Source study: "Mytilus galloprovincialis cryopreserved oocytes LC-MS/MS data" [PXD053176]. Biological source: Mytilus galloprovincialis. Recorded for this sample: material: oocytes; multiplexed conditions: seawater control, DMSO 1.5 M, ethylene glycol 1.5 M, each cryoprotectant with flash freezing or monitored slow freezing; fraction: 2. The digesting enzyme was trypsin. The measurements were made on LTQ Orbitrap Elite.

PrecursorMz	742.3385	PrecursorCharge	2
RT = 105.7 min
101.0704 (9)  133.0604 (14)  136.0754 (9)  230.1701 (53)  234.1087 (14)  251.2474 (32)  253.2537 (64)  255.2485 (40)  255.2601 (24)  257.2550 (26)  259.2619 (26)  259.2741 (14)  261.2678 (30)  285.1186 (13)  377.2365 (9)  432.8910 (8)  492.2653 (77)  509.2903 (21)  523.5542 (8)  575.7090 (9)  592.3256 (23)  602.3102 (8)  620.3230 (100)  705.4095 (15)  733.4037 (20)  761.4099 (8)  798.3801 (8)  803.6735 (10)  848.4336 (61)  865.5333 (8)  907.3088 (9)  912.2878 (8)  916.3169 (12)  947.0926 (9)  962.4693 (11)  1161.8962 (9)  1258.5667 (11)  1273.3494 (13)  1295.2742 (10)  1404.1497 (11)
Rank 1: [TMT6plex]-FDQIDNQC[Carbamidomethyl]TN (very high)
Formula: C58[13C]4H95N16[15N]O23S; Calculated monoisotopic mass: 1482.6612 Da; Precursor error: +0.8 ppm; Backbone bonds with an ion: 8 of 9; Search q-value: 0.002; Source protein: Uncharacterized protein (MGAL_10B060635, A0A8B6GB76); Protein positions: 254-263; Protein's organism: Mytilus galloprovincialis; Observed mass: 1482.662 Da; Specificity: one end was not made by the enzyme; Order not shown by the fragments: Q7-C8
Ion assignments: {"620.3230": "b3", "492.2653": "b2", "848.4336": "b5", "230.1701": "cleaved tag", "592.3256": "a3", "733.4037": "b4", "705.4095": "a4", "234.1087": "y2", "133.0604": "y1", "962.4693": "b6", "377.2365": "b1", "101.0704": "imm Q", "602.3102": "b3-H2O"}